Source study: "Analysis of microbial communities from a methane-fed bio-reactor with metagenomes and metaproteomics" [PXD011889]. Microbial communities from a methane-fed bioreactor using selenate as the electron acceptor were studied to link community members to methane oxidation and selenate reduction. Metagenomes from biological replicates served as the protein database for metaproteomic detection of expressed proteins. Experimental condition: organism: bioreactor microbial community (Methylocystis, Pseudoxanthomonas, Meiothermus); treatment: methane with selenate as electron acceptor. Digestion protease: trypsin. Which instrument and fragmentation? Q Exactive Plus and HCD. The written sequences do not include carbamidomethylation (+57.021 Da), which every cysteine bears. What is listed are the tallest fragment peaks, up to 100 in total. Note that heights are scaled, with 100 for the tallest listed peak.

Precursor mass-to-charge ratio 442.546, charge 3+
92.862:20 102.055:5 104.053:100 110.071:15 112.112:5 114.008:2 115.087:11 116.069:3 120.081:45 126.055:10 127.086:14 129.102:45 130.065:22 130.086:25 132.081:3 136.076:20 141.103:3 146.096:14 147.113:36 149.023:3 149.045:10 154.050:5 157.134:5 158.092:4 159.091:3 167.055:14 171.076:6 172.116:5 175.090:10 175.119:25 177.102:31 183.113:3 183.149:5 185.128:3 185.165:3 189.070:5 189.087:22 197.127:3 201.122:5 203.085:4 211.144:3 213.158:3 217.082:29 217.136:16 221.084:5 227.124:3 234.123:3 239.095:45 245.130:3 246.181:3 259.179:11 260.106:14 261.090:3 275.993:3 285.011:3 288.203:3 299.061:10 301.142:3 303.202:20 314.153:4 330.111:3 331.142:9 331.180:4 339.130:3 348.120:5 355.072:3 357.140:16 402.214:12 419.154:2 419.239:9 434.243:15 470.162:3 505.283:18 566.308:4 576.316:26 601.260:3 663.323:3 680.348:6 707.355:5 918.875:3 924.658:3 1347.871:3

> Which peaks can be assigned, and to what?
147.113 = y1, 246.181 = y2, 303.202 = y3, 434.243 = y4, 505.283 = y5, 576.316 = y6, 217.082 = b2, 348.120 = b3, 129.102 = y1-H2O, 130.086 = y1-NH3, 330.111 = b3-H2O, 189.087 = a2, 260.106 = int AMG, 331.142 = int AAMG, 102.055 = E immonium, 104.053 = M immonium

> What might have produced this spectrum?
SEMLAAM[Oxidation]AAMGVK
Certainty: 85%
Close rivals: SEM[Oxidation]LAAMAAMGVK - 15%
Positional isomers that this scan does not fully resolve.

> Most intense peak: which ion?
m/z 104.053, ion M immonium, the immonium ion of methionine.

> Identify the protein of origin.
Glutamine synthetase (glnA, A0A9W6GT21, Methylocystis echinoides), residues 223 to 235.